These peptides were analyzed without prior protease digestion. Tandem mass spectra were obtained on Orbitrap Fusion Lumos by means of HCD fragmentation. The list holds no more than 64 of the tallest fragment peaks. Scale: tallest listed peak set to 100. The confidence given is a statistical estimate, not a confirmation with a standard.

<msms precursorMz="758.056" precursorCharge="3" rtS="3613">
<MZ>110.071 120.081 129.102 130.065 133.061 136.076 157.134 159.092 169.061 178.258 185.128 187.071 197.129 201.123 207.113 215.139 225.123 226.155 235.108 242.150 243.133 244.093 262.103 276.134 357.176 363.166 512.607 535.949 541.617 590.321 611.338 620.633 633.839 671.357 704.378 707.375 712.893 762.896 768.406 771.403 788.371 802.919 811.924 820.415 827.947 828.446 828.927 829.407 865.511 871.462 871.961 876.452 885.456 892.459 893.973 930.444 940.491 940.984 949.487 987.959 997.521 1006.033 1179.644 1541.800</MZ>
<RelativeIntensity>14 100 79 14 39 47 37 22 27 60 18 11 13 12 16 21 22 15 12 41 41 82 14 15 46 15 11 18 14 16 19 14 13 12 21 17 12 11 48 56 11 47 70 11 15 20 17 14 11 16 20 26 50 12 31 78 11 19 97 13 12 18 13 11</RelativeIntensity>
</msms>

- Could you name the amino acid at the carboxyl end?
  G, that is, glycine.

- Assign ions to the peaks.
  133.061,y2
262.103,y3
242.150,b2
357.176,b3
611.338,b11++
704.378,b12++
768.406,b13++
811.924,b14++
885.456,b15++
949.487,b16++
1006.033,b17++
244.093,y3-H2O
225.123,b2-NH3
892.459,b8-NH3
802.919,b14-H2O++
876.452,b15-H2O++
997.521,b17-NH3++
157.134,internal-IA-CO
169.061,internal-EG-H2O
185.128,internal-IA
187.071,internal-EG
207.113,internal-SF-CO
215.139,internal-LE-CO
226.155,internal-PK
235.108,internal-SF
243.133,internal-LE
276.134,internal-FQ
363.166,internal-QSF
120.081,immonium F
159.092,immonium W

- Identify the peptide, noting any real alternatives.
  IQDPKGNRIAQWQSFQLEGG
Reliability: 0.99
Other possibilities: none in contention

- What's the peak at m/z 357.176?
  That peak, m/z 357.176, is b3: the first 3 residues (IQD), charge 1+.

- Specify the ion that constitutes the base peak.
  The peak at m/z 120.081 belongs to immonium F, i.e. the immonium ion of phenylalanine.

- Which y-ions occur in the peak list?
  y2 and y3.

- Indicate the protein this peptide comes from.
  Alpha-2-macroglobulin (A2M, P01023), residues 167 to 186.